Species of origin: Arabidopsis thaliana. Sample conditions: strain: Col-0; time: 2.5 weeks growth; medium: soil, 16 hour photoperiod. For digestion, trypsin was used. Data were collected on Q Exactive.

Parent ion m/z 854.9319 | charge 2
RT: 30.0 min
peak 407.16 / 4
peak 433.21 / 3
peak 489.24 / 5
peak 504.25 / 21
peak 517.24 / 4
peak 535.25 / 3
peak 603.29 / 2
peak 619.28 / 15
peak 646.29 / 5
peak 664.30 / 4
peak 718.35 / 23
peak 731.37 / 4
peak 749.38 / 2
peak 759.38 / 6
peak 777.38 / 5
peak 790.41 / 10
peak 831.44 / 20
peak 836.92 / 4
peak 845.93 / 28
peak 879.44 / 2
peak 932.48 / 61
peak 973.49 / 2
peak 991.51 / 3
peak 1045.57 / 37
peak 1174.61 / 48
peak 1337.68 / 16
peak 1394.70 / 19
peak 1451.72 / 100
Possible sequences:
  EKGGYEITIVDASNGR 99%
Mods: none; Formula: C72H117N21O27; Cleavages seen: 11 of 15; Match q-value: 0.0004; Measured neutral mass: 1707.849 Da
Peak annotations:
1451.72	y14
932.48	y9
1174.61	y11
1045.57	y10
845.93	precursor-H2O(2+)
718.35	y7
504.25	y5
831.44	y8
1394.70	y13
1337.68	y12
619.28	y6
790.41	y15(2+)
759.38	b7-H2O
777.38	b7
646.29	b6-H2O
664.30	b6
517.24	b5-H2O
407.16	int. GGYE
991.51	b9
535.25	b5
749.38	a7
973.49	b9-H2O